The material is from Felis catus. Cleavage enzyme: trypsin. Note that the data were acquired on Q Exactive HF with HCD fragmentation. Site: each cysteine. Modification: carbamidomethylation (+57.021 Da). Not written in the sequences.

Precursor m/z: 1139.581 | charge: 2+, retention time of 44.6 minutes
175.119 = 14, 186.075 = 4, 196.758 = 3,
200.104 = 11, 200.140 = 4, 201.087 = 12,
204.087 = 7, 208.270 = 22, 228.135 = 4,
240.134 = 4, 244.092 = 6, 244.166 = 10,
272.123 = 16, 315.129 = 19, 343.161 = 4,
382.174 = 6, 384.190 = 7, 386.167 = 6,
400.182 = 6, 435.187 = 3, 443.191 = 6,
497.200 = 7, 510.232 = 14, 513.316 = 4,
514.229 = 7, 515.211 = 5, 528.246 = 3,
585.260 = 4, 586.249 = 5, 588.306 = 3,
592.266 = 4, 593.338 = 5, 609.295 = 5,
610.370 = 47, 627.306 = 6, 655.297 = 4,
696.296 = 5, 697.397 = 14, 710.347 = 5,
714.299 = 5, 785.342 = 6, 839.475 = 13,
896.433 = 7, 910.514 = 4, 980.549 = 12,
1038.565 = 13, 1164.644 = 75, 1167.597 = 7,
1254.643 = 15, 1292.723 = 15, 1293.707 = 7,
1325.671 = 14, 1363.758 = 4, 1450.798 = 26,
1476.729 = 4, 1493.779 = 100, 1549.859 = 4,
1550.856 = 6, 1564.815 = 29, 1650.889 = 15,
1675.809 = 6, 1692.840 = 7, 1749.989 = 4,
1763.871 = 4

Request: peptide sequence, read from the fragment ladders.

The 2+ precursor at m/z 1139.581 corresponds to a neutral mass of 2277.147 Da.

Starting from water plus a proton (19.018), the y series reads from the C-terminus:
y1 175.119: +156.101 = R
y? 513.316: +338.197 = an unresolved gap
y? 610.370: +97.054 = P
y? 697.397: +87.027 = S
y? 839.475: +142.078 = perhaps A + A
y? 910.514: +71.039 = A
y? 1038.565: +128.051 = possibly Q, or A + G
y? 1167.597: +129.032 = E
y? 1254.643: +87.046 = S
y? 1325.671: +71.028 = A
y? 1493.779: +168.108 = possibly A + P
y? 1564.815: +71.036 = A
From the last y ion up to MH+: 713.34 = an unresolved gap

b series from the N-terminal end, starting value H+ (1.007):
b2 201.087: +200.080 = possibly A + E
b3 272.123: +71.036 = A
b4 343.161: +71.038 = A
b5 400.182: +57.021 = G
b6 515.211: +115.029 = D
b7 586.249: +71.038 = A
b8 714.299: +128.050 = Q
b9 785.342: +71.043 = A

Sequence with mass gaps: <gap 200.080>AAGDAQA<gap 168.108>ASE<gap 128.051>A<gap 142.078>SP<gap 338.197>R.

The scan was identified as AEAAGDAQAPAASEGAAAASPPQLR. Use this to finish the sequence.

Gap 200.080 -> AE (200.080)
Gap 168.108 -> PA (168.090)
Gap 128.051 -> GA (128.059)
Gap 142.078 -> AA (142.074)
Gap 338.197 -> PQL (338.195)
Peptide mass: 2277.099 Da (calculated).

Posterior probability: 90%
Assigned peaks: y1+ at 175.119; internal AQ at 200.104; b2+ at 201.087; internal APA at 240.134; internal AGD at 244.092; b3+ at 272.123; internal DAQ at 315.129; b4+ at 343.161; b5-H2O+ at 382.174; internal DAQA at 386.167; b5+ at 400.182; b6-H2O+ at 497.200; y4+ at 513.316; b6+ at 515.211; b7+ at 586.249; y5-NH3+ at 593.338; y5+ at 610.370; b8-H2O+ at 696.296; y6+ at 697.397; b8+ at 714.299; b9+ at 785.342; y8+ at 839.475; y9+ at 910.514; y11+ at 1038.565; y12+ at 1167.597; y13+ at 1254.643; y14+ at 1325.671; y16-NH3+ at 1476.729; y16+ at 1493.779; y17+ at 1564.815; y18-NH3+ at 1675.809; y18+ at 1692.840; y19+ at 1763.871